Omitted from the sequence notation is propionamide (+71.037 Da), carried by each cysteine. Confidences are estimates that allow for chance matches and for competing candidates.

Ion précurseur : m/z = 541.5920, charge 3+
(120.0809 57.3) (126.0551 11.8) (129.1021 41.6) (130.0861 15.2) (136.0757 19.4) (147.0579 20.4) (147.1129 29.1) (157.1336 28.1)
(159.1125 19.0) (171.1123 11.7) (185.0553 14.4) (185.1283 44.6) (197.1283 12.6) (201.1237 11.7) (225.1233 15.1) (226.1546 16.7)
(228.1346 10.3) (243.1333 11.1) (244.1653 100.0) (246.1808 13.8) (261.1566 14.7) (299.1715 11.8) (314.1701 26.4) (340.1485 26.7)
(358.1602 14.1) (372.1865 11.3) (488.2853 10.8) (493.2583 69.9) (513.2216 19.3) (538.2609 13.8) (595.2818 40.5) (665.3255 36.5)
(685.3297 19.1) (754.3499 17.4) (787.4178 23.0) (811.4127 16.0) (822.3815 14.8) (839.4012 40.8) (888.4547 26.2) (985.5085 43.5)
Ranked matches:
#1 TLHDAFCVFEQNK: probable
Chemical formula: C72H107N19O22S; Calculated monoisotopic mass: 1621.7559 Da; Precursor mass error: -1.1 ppm; Bonds covered: 5 of 12; Observed mass: 1621.754 Da
Marked peaks:
| m/z | ion |
|---|---|
| 120.0809 | F immonium |
| 129.1021 | y1-H2O |
| 130.0861 | y1-NH3 |
| 147.1129 | y1 |
| 197.1283 | b2-H2O |
| 261.1566 | y2 |
| 372.1865 | y3-NH3 |
| 538.2609 | b5 |
| 665.3255 | y5 |
| 685.3297 | b6 |

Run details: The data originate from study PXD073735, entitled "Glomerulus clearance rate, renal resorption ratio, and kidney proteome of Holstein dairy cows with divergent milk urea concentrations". Material from Bos taurus was analysed. Enzyme used for proteolysis: trypsin. Acquired on Q Exactive HF.